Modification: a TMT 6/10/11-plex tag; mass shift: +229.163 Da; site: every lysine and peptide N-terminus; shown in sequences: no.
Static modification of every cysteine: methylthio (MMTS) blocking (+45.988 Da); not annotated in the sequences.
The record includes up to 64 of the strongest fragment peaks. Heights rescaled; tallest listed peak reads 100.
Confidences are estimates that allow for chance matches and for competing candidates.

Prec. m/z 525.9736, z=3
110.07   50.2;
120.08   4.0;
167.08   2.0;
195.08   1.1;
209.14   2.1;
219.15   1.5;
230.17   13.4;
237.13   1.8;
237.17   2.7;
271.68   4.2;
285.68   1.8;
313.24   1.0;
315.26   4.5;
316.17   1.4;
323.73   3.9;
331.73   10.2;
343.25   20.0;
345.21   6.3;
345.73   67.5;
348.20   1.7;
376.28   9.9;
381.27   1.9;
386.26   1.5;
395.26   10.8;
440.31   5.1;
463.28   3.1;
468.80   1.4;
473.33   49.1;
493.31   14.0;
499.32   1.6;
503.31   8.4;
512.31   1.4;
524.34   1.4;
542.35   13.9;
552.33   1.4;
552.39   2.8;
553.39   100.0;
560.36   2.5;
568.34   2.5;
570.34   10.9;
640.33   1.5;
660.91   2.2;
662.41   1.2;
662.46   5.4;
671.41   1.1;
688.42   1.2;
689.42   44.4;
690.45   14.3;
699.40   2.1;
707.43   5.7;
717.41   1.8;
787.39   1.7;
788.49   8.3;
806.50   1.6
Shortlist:
1) IPLHVFS(ph)PK (99%)
Monoisotopic mass: 1574.8991 Da; Explained intensity: 88%; Cleavages seen: 8 of 8; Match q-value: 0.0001; Observed mass: 1574.899 Da
Explained peaks: 110.07 imm H, 120.08 imm F, 209.14 int. HV-CO, 230.17 tag ion, 237.13 int. HV, 237.17 y(2) 2+, 271.68 y(3)-H3PO4 2+, 315.26 a(1), 343.25 b(1), 345.21 y(4)-H3PO4 2+, 345.73 b(4) 2+, 348.20 int. PLH, 376.28 y(1), 386.26 b(5)-H2O 2+, 395.26 b(5) 2+, 440.31 b(2), 463.28 y(6)-H3PO4 2+, 468.80 b(6) 2+, 473.33 y(2), 493.31 precursor-H3PO4 3+, 503.31 b(7)-H3PO4 2+, 542.35 y(3)-H3PO4, 553.39 b(3), 568.34 y(8)-H3PO4 2+, 640.33 y(3), 662.46 a(4), 689.42 y(4)-H3PO4, 690.45 b(4), 787.39 y(4), 788.49 y(5)-H3PO4

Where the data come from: The sample originates from Mus musculus. Sample conditions: strain: C57BL/6J; material: quadriceps muscle; extract: TiO2 phosphopeptide enrichment (acetyl-lysine flow-through); sex: male; mixed groups: young, aged, aged + Corylin, pooled reference. Protein cleavage by trypsin. Measured on Orbitrap Fusion Lumos.